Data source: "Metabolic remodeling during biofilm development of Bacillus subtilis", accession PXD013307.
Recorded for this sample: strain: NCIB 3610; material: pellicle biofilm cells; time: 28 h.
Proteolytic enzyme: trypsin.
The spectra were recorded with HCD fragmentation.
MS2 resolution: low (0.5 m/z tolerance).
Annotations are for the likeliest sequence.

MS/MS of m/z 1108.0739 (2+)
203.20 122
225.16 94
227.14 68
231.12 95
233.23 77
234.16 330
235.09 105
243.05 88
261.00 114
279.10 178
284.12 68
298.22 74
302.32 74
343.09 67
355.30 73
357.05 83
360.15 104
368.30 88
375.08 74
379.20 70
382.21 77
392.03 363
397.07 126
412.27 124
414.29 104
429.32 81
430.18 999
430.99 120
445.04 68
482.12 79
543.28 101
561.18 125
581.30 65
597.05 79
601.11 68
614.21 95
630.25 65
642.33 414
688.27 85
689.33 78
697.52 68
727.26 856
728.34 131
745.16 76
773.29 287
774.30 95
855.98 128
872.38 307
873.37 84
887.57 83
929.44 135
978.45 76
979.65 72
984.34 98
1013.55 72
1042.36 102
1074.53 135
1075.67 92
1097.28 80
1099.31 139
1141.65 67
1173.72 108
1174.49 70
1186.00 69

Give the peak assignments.
234.16 [y2] | 261.00 [b2-H2O] | 279.10 [b2] | 375.08 [b3-NH3] | 392.03 [b3] | 412.27 [y4-H2O] | 430.18 [y4] | 430.99 [y4 isotope] | 543.28 [y5] | 614.21 [a5] | 630.25 [y6] | 642.33 [b5] | 727.26 [y7] | 728.34 [y7 isotope] | 773.29 [b6] | 774.30 [b6 isotope] | 855.98 [y16^2+] | 872.38 [b7] | 873.37 [b7 isotope] | 929.44 [y9] | 1042.36 [y10] | 1074.53 [b9] | 1075.67 [b9 isotope] | 1099.31 [p-H2O^2+] | 1141.65 [y11] | 1173.72 [b10]

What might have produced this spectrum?
DYLLHMVSDVISDPSLPVSK
Confidence: high

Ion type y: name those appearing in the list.
y2, y4, y5, y6, y7, y9, y10, y11 and y16.

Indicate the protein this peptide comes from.
Plipastatin synthase subunit C (ppsC, P39847), residues 418 to 437.

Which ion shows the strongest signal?
m/z 430.18, ion y4, the last 4 residues (PVSK), charge 1+.